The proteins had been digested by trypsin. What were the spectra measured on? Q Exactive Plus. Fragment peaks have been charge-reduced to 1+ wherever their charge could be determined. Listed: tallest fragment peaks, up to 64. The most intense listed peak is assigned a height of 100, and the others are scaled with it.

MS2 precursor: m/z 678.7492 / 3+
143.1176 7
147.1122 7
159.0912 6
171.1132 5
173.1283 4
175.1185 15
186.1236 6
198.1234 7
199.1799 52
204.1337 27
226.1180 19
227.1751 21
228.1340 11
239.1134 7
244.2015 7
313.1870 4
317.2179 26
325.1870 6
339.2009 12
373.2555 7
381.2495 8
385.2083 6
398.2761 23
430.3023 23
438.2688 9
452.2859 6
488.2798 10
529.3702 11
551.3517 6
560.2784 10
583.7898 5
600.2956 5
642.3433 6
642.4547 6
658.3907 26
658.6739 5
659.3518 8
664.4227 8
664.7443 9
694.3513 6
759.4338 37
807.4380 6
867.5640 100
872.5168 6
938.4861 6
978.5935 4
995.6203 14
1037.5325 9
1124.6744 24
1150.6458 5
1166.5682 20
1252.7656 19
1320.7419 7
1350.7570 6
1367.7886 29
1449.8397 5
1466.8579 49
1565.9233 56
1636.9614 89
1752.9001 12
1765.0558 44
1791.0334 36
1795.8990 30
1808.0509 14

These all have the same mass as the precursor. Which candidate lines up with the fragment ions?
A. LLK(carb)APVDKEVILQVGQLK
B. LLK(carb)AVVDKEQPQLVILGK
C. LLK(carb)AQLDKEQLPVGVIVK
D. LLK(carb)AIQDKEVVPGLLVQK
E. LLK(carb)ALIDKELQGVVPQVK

B, peptide LLK(carb)AVVDKEQPQLVILGK. How many b and y ions does each candidate match? 6 for A, 17 for B, 6 for C, 6 for D and 6 for E.

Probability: 90%
Peak annotations:
internal AV-CO 143.12
y1 147.11
internal AV 171.11
y2-H2O 186.12
internal QP-CO 198.12
a2 199.18
y2 204.13
internal QP 226.12
b2 227.18
y3 317.22
internal PQL 339.20
b3-NH3 381.25
internal AVVD 385.21
b3 398.28
y4 430.30
internal PQLV 438.27
b4-NH3 452.29
y5 529.37
b5-NH3 551.35
y6 642.45
y8 867.56
y9-NH3 978.59
y9 995.62
y10 1124.67
b10-NH3 1150.65
y11 1252.77
y12-NH3 1350.76
y12 1367.79
y13-NH3 1449.84
y13 1466.86
y14 1565.92
y15 1636.96
y16-NH3 1791.03
y16 1808.05